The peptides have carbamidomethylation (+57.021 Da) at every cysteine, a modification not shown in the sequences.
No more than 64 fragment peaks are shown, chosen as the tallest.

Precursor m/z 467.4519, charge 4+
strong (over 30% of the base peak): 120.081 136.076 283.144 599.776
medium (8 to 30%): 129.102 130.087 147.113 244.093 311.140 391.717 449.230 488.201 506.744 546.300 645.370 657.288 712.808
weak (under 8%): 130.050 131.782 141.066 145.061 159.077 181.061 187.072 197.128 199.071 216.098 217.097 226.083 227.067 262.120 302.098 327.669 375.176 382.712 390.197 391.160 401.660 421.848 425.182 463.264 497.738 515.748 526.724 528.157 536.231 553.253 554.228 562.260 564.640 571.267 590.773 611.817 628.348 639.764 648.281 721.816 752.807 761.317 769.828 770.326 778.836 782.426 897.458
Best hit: YFNEDGEDDHVRNEK, probability 99%
Chemical formula: C78H111N23O31 | Monoisotopic mass: 1865.7816 Da | Mass error: -1.7 ppm | Bond coverage: 12 of 14 | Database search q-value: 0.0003
Peaks accounted for:
- 120.081: imm F
- 129.102: y1-H2O
- 130.087: y1-NH3
- 136.076: imm Y
- 147.113: y1
- 159.077: int GE-CO
- 187.072: int GE
- 216.098: int NE-CO
- 226.083: int NE-H2O
- 244.093: int NE
- 262.120: int FN
- 283.144: a2
- 302.098: int EDG
- 311.140: b2
- 382.712: y6-H2O++
- 390.197: y3
- 391.160: int FNE
- 391.717: y6++
- 425.182: b3
- 449.230: y7++
- 497.738: y8-H2O++
- 506.744: y8++
- 546.300: y4
- 554.228: b4
- 562.260: y9-H2O++
- 571.267: y9++
- 590.773: y10-H2O++
- 599.776: y10++
- 628.348: y5-NH3
- 645.370: y5
- 648.281: y11-H2O++
- 657.288: y11++
- 712.808: y12-H2O++
- 721.816: y12++
- 769.828: y13-H2O++
- 770.326: y13-NH3++
- 778.836: y13++
- 782.426: y6
- 897.458: y7

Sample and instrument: Species sampled: Trichoplusia ni. Conditions of this sample: strain: High Five cells; material: purified recombinant human UBR4/KCMF1/CALM1 complex with copurified insect proteins; extract: HisTrap affinity and size-exclusion purification. Proteolysis was carried out with trypsin. Fragmentation: HCD; instrument: Orbitrap Exploris 480.